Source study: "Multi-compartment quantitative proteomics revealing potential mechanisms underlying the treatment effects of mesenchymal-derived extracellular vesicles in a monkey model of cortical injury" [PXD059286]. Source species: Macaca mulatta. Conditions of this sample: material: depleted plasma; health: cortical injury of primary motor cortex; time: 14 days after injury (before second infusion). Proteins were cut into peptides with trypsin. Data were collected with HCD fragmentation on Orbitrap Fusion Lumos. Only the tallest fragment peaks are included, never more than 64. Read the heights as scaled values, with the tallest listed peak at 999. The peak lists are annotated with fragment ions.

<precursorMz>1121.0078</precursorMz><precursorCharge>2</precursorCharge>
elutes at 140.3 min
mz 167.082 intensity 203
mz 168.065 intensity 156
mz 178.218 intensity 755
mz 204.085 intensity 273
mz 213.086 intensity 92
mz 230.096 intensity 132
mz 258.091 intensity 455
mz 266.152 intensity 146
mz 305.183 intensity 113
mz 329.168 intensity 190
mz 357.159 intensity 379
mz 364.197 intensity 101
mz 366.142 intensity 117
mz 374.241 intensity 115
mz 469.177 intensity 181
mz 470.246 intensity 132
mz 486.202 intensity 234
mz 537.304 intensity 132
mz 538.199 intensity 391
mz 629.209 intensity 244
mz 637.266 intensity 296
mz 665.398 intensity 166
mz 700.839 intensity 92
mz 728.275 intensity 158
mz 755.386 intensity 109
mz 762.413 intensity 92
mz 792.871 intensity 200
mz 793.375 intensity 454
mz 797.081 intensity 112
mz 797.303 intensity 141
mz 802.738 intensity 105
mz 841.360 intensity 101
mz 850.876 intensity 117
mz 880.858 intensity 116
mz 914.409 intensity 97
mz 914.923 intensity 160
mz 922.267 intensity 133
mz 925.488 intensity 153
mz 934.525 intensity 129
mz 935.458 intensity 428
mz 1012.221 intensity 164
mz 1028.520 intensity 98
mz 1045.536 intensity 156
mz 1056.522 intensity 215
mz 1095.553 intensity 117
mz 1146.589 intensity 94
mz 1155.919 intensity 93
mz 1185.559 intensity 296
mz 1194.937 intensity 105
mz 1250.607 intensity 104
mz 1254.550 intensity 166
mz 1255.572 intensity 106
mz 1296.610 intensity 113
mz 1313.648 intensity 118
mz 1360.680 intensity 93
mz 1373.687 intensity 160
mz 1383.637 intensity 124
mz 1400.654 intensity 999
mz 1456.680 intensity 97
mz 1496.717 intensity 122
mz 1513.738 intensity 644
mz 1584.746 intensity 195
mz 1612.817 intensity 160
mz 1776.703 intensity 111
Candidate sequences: unassigned
Precursor neutral mass: 2240.001 Da